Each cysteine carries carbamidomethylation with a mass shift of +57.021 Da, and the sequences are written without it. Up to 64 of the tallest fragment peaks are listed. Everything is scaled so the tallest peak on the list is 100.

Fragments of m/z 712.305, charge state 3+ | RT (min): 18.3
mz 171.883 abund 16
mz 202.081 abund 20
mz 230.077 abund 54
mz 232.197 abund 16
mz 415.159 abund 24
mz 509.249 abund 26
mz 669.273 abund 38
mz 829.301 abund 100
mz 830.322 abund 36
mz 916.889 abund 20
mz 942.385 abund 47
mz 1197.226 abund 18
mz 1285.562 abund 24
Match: DNYTNNKNTQICCYNGR (prob. 90%)
PTMs: only the fixed ones; Monoisotopic mass: 2133.8956 Da; Order not shown by the fragments: D1-N2, Y3-K7, N8-Q10, Y14-R17
Assigned peaks: y4 509.249 | y5 669.273 | y6 829.301 | y6 2+ 415.159 | y7 942.385 | y10 1285.562 | b2 230.077 | a2 202.081

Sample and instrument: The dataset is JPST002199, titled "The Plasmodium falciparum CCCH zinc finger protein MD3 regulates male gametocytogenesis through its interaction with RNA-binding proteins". Experimental condition: organism: Plasmodium falciparum. The protein sample was treated with trypsin for digestion. Fragment ions were generated by HCD.